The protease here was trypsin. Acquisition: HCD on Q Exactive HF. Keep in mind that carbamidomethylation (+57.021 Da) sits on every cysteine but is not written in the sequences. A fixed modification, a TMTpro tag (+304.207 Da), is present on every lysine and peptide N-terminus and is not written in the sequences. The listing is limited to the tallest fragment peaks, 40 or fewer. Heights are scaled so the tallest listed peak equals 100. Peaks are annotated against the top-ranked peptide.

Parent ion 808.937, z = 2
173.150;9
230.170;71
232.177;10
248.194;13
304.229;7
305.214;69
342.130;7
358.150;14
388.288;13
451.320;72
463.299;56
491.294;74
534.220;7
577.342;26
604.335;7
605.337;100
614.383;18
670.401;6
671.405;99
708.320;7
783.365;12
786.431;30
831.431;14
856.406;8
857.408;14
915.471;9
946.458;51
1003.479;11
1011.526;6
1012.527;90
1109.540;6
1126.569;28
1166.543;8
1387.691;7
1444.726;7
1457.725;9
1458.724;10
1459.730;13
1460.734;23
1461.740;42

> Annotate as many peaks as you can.
y1 at 451.32; y2 at 614.38; y3 at 671.41; y4 at 786.43; y5 at 915.47; y6 at 1012.53; y7 at 1126.57; b1 at 491.29; b2 at 605.34; b4 at 831.43; b5 at 946.46; b6 at 1003.48; b7 at 1166.54; y7-NH3 at 1109.54; a1 at 463.30; a2 at 577.34; internal PED at 342.13; tag ion at 305.21

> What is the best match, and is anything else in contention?
* WNPEDGYK, probability 0.90

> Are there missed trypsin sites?
None present.

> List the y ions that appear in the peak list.
y1, y2, y3, y4, y5, y6 and y7.

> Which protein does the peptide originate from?
Trigger factor-like protein TIG, Chloroplastic (TIG, Q8S9L5), residues 221 to 228 (shared; other genes: 1).

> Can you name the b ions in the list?
b1, b2, b4, b5, b6 and b7.